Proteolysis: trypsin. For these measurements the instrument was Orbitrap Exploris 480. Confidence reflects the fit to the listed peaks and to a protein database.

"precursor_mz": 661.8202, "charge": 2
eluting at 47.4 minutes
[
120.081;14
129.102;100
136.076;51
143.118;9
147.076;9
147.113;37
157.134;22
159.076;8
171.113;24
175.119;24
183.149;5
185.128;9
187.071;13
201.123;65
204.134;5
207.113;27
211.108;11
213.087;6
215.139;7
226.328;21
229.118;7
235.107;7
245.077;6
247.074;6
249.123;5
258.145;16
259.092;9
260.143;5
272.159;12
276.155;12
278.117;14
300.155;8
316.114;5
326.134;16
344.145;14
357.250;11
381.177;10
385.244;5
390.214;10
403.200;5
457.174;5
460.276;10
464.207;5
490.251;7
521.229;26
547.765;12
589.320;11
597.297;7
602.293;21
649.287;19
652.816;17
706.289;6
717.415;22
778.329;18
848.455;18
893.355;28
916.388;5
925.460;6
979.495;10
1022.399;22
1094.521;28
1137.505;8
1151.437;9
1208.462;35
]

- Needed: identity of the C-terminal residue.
  Lysine [K].

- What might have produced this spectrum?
  EVDMMKEALEK
ID confidence: 99%

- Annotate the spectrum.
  {"129.102": "y1-H2O", "147.113": "y1", "201.123": "a2", "211.108": "b2-H2O", "229.118": "b2", "258.145": "y2-H2O", "276.155": "y2", "326.134": "b3-H2O", "344.145": "b3", "457.174": "b4-H2O", "460.276": "y4", "490.251": "y8(2+)", "547.765": "y9(2+)", "589.320": "y5", "597.297": "y10(2+)", "652.816": "parent-H2O(2+)", "717.415": "y6", "848.455": "y7", "916.388": "b8-H2O", "979.495": "y8", "1094.521": "y9"}

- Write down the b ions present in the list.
  b2 and b3.

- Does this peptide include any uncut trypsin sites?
  missed=1; after K6.